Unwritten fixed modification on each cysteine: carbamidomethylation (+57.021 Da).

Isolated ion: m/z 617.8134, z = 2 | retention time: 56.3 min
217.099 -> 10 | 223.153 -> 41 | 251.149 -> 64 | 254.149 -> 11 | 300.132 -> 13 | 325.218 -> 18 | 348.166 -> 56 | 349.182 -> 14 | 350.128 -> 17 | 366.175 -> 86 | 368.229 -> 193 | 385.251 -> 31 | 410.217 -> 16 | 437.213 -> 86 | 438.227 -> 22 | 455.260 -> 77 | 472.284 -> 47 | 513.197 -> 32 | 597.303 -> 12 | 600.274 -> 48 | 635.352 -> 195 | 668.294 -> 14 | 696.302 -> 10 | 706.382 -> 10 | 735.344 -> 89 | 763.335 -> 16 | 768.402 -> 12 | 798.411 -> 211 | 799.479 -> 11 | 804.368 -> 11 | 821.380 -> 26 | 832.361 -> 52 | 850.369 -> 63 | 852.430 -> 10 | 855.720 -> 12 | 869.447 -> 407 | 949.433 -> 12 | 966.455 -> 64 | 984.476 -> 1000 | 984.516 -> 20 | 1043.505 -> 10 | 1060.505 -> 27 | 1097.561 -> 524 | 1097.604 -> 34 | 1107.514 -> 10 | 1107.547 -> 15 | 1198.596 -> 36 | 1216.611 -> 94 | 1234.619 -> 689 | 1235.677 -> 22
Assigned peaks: y4 at 600.274, y7 at 869.447, y8 at 984.476, y9 at 1097.561, b2 at 251.149, b3 at 366.175, b6 at 635.352, b9 at 1060.505, y7-NH3 at 852.430, y8-H2O at 966.455, b3-H2O at 348.166, a2 at 223.153, precursor at 1234.619
Suggested sequence: HIDGVIDFYR (near certain, 99%)
Chemical formula: C57H83N15O16
Monoisotopic mass: 1233.6142 Da
Error: -1.6 ppm
Intensity explained: 70%
Neutral mass: 1233.612 Da
Order not shown by the fragments: G4-I6, D7-Y9

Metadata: Digest: trypsin. MS used: timsTOF Pro.